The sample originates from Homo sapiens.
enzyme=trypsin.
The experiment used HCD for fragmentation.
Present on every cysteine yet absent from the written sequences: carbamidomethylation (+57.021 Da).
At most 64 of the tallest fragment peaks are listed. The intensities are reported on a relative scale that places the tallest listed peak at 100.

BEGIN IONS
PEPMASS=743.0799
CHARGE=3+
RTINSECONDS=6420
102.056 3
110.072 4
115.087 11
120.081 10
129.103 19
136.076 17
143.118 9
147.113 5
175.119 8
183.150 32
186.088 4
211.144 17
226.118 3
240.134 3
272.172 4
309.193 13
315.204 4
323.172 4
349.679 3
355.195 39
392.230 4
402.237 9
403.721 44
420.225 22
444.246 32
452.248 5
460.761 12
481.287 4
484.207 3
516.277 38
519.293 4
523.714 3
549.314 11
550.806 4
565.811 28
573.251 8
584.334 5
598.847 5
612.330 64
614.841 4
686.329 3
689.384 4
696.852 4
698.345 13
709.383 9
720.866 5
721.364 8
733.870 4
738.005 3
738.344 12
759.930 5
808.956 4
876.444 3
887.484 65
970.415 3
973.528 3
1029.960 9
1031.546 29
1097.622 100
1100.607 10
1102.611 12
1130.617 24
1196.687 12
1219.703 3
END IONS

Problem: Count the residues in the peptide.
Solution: The peptide is 22 residues long.

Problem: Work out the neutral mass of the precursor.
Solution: 2226.218 Da, the result of (m/z minus 1.00728) times 3.

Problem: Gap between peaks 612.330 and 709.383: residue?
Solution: The spacing of 97.053 matches proline (P), whose residue mass is 97.053.

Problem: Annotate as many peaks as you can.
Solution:
m/z 129.103: y1-H2O
m/z 147.113: y1
m/z 183.150: PL-CO internal
m/z 211.144: PL internal
m/z 226.118: PQ internal
m/z 315.204: y3
m/z 323.172: PPQ internal
m/z 355.195: b7^2
m/z 402.237: y4
m/z 403.721: b8^2
m/z 420.225: PPPQ internal
m/z 444.246: y9^2
m/z 452.248: b9^2
m/z 481.287: b5
m/z 516.277: b10^2
m/z 519.293: PPPQV internal
m/z 549.314: y11^2
m/z 565.811: b11^2
m/z 584.334: a6
m/z 598.847: y12^2
m/z 612.330: b6
m/z 689.384: y7
m/z 709.383: b7
m/z 759.930: y15^2
m/z 887.484: y9
m/z 1031.546: b10
m/z 1097.622: y11
m/z 1130.617: b11
m/z 1196.687: y12

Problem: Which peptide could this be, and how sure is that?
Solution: AGRPVMPPPQVPLPTSSISPAK [near certain]

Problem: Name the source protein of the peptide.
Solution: Tyrosine-protein kinase ABL2 (ABL2, P42684), residues 1036 to 1057.

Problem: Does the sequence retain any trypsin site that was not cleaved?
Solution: No missed sites.

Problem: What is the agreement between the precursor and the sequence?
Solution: Referenced to the computed m/z of 743.0804, the error is -0.7 ppm.